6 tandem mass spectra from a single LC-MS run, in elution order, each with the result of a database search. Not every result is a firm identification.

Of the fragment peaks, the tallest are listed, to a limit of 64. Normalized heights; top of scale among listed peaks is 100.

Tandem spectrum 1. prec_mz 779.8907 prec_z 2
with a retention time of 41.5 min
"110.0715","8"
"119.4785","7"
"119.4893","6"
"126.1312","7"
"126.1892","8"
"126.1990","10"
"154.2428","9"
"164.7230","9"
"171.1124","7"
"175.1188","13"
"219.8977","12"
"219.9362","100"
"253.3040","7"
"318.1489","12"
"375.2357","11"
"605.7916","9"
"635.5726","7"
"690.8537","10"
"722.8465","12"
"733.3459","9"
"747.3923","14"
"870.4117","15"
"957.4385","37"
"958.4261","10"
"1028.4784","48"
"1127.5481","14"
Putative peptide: IGIM[Oxidation]VASHNEDTVR picked at isotope +1, 99%
Formula: C64H108N20O23S
Explained intensity: 49%
Protein match: Proline dehydrogenase 1, mitochondrial (slgA, Q04499)
Peaks accounted for: 110.0715 [imm. H] | 171.1124 [b2] | 175.1188 [y1] | 318.1489 [int. GIM[Oxidation]] | 375.2357 [y3] | 722.8465 [y13²⁺] | 733.3459 [y6] | 747.3923 [prec-CH4SO²⁺] | 870.4117 [y7] | 957.4385 [y8] | 1028.4784 [y9] | 1127.5481 [y10]

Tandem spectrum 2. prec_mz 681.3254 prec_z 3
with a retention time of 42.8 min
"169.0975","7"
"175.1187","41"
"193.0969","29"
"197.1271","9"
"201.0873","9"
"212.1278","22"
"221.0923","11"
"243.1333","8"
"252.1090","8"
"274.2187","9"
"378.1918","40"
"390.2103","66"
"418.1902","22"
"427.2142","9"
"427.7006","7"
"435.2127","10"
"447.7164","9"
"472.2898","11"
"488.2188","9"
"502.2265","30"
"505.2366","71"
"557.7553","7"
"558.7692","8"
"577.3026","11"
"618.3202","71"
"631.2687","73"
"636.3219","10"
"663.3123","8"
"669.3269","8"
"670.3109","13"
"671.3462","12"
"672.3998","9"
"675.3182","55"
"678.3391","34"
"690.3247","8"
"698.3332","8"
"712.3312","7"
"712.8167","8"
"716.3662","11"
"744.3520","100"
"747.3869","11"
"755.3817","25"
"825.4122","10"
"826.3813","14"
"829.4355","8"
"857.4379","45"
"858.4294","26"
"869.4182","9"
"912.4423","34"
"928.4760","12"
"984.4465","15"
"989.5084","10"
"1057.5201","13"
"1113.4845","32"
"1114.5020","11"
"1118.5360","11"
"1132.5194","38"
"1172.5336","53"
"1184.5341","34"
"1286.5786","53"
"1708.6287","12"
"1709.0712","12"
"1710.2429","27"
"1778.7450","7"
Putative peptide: RTEDEIIAEDNHIDTNR picked at isotope +1, 99%
Formula: C82H133N27O34
Explained intensity: 64%
Protein match: GH07444p (Dmel\CG1309, Q9VZF1)
Peaks accounted for: 175.1187 [y1] | 201.0873 [int. AE] | 243.1333 [int. EI] | 252.1090 [int. NH] | 378.1918 [y6²⁺] | 390.2103 [y3] | 435.2127 [y7²⁺] | 488.2188 [y4-NH3] | 502.2265 [b4] | 505.2366 [y4] | 618.3202 [y5] | 631.2687 [b5] | 675.3182 [prec-NH3³⁺] | 712.3312 [b12²⁺] | 744.3520 [b6] | 755.3817 [y6] | 826.3813 [b14²⁺] | 829.4355 [a7] | 857.4379 [b7] | 869.4182 [y7] | 928.4760 [b8] | 984.4465 [y8] | 1057.5201 [b9] | 1113.4845 [y9] | 1172.5336 [b10] | 1184.5341 [y10] | 1286.5786 [b11]

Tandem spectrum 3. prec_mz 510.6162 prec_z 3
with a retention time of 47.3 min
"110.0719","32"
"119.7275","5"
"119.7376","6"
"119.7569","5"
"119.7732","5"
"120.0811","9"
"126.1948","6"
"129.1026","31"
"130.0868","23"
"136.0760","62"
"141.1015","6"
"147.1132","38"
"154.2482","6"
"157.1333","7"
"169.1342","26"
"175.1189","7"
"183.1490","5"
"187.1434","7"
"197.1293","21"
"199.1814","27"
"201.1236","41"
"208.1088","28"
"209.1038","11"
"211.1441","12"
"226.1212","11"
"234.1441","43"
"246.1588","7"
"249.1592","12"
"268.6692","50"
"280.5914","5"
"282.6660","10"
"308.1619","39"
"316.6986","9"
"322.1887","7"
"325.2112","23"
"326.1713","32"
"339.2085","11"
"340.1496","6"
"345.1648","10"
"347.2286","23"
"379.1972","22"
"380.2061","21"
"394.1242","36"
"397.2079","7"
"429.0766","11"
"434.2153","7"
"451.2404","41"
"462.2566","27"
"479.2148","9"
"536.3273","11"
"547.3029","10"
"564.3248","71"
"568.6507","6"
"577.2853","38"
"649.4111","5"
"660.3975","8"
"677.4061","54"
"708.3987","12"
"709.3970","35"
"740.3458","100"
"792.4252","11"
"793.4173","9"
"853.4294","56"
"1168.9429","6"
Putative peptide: GK[Carbamidomethyl]HALIIYDDLSK, 40% / [Carbamidomethyl]-GKHALIIYDDLSK, 35% / GKH[Carbamidomethyl]ALIIYDDLSK, 15%
Localization is not certain.
Protein match: ATP synthase subunit alpha, mitochondrial (blw, P35381)
Peaks accounted for (best match): 110.0719 [imm. H] | 129.1026 [y1-H2O] | 130.0868 [y1-NH3] | 136.0760 [imm. Y] | 147.1132 [y1] | 201.1236 [int. LS] | 209.1038 [int. HA] | 226.1212 [b4²⁺] | 234.1441 [y2] | 282.6660 [b5²⁺] | 322.1887 [int. HAL] | 339.2085 [b6²⁺] | 347.2286 [y3] | 380.2061 [b3] | 394.1242 [int. YDD] | 434.2153 [b4-NH3] | 451.2404 [b4] | 462.2566 [y4] | 536.3273 [a5] | 547.3029 [b5-NH3] | 564.3248 [b5] | 577.2853 [y5] | 649.4111 [a6] | 677.4061 [b6] | 740.3458 [y6] | 853.4294 [y7]

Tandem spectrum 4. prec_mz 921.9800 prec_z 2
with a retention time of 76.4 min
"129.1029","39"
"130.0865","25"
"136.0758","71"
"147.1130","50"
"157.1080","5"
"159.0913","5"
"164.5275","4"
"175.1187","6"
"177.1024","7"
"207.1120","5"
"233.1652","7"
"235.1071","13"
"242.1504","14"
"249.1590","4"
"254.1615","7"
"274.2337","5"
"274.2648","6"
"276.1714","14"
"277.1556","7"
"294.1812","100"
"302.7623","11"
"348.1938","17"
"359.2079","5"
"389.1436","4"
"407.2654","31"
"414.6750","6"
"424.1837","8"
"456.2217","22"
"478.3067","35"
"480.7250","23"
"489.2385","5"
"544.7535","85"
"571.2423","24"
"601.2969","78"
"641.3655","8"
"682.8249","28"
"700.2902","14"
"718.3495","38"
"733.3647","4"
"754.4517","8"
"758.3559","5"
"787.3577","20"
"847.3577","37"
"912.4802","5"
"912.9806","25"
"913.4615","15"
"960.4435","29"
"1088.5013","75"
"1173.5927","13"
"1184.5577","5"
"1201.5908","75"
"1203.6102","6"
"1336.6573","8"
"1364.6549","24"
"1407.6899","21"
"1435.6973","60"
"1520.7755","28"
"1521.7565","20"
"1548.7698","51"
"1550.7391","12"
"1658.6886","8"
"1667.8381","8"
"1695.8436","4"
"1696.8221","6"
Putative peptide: RPSDDEFLQLYALFK picked at isotope +1, 99%
Formula: C86H128N20O25
Explained intensity: 87%
Protein match: Acyl-CoA-binding protein homolog (Acbp2, P42281)
Peaks accounted for: 129.1029 [y1-H2O] | 130.0865 [y1-NH3] | 136.0758 [imm. Y] | 147.1130 [y1] | 207.1120 [int. YA-CO] | 235.1071 [int. YA] | 242.1504 [int. LQ] | 254.1615 [b2] | 276.1714 [y2-H2O] | 277.1556 [y2-NH3] | 294.1812 [y2] | 348.1938 [int. LYA] | 407.2654 [y3] | 424.1837 [b7²⁺] | 456.2217 [b4] | 478.3067 [y4] | 480.7250 [b8²⁺] | 544.7535 [b9²⁺] | 571.2423 [b5] | 601.2969 [b10²⁺] | 641.3655 [y5] | 682.8249 [b11²⁺] | 700.2902 [b6] | 718.3495 [b12²⁺] | 754.4517 [y6] | 847.3577 [b7] | 912.4802 [prec-H2O²⁺] | 912.9806 [prec-H2O²⁺+i] | 960.4435 [b8] | 1088.5013 [b9] | 1173.5927 [a10] | 1184.5577 [b10-NH3] | 1201.5908 [b10] | 1336.6573 [a11] | 1364.6549 [b11] | 1407.6899 [a12] | 1435.6973 [b12] | 1520.7755 [a13] | 1548.7698 [b13] | 1667.8381 [y14-H2O] | 1695.8436 [b14]

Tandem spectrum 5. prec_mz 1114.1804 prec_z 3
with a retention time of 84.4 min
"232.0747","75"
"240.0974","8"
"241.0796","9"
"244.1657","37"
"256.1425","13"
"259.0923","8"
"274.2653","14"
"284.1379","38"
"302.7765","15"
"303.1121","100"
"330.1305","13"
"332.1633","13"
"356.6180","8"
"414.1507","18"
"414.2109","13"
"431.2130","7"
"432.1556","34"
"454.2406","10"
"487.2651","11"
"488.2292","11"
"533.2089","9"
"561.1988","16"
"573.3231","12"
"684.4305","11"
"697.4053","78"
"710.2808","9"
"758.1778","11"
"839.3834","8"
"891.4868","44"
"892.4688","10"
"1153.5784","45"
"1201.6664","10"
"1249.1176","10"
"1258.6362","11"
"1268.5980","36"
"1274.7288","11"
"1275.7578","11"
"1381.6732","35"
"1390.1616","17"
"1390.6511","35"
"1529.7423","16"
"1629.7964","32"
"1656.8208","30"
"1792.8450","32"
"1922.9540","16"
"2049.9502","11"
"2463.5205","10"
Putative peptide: C[Carbamidomethyl]AAEEPWFGIEQEYTFLDFDGHPLGWPK picked at isotope +1, 99%
Formula: C157H211N35O45S
Explained intensity: 69%
Peaks accounted for: 232.0747 [b2] | 241.0796 [int. EE-H2O] | 244.1657 [y2] | 256.1425 [int. PW-CO] | 259.0923 [int. EE] | 284.1379 [int. PW] | 303.1121 [b3] | 330.1305 [int. AEE] | 414.1507 [b4-H2O] | 432.1556 [b4] | 487.2651 [y4] | 488.2292 [int. PWFG] | 561.1988 [b5] | 697.4053 [y6] | 891.4868 [y8] | 1153.5784 [y10] | 1268.5980 [y11] | 1381.6732 [y12] | 1390.1616 [y23²⁺] | 1629.7964 [y14] | 1792.8450 [y15] | 2049.9502 [y17]

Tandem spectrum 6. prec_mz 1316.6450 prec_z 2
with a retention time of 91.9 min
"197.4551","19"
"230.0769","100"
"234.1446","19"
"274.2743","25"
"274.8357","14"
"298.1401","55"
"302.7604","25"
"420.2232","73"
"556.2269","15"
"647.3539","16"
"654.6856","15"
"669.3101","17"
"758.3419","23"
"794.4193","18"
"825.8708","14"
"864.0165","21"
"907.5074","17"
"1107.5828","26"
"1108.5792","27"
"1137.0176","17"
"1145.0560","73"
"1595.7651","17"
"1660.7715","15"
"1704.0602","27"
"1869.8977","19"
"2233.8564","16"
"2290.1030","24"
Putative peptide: DNIPEAEELYNHVAEIFNIWSK picked at isotope +1, 90%
Formula: C120H175N29O38
Explained intensity: 61%
Protein match: Ryanodine receptor (RyR, Q24498)
Peaks accounted for: 230.0769 [b2] | 234.1446 [y2] | 298.1401 [int. PEA] | 420.2232 [y3] | 556.2269 [int. PEAEE] | 647.3539 [y5] | 669.3101 [int. PEAEEL] | 794.4193 [y6] | 907.5074 [y7] | 1107.5828 [y9] | 1108.5792 [y9+i] | 1145.0560 [y19²⁺]

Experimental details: In terms of species, the sample is from Drosophila melanogaster. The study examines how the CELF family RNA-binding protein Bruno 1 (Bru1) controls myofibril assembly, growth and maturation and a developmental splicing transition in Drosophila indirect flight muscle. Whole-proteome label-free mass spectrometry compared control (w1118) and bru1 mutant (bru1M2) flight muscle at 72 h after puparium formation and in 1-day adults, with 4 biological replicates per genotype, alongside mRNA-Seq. The protease here was trypsin. Fragmentation was carried out by HCD, with Q Exactive HF as the instrument.